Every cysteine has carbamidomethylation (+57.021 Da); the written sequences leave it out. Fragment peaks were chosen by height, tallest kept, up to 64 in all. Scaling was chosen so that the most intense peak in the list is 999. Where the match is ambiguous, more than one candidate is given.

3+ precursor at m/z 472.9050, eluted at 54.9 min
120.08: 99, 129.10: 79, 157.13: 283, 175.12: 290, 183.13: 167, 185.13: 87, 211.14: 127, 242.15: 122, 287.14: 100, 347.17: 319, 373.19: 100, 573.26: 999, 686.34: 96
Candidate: ALGMVMQLPEGDR
Match probability: 99%
Close rivals: n/a
Monoisotopic mass: 1415.6901 Da
Mass error: +2.2 ppm
Share of listed intensity explained: 88%
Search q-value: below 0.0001
Source protein: ATP-dependent zinc metalloprotease FtsH (ftsH, Q57BI9)
Precursor neutral mass: 1415.693 Da
Order not fixed by the main ion series: A1-L2, V5-Q7, P9-E10, G11-D12
Identified fragments:
mz,ion
157.13,a2
175.12,y1
185.13,b2
211.14,int LP
242.15,b3
287.14,y5 2+
347.17,y3
373.19,b4
573.26,y5
686.34,y6

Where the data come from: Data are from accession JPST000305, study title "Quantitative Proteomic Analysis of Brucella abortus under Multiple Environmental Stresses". The material is from Brucella abortus. Experimental condition: strain: 104-M; material: cells. The protease here was trypsin. Which instrument? Q Exactive.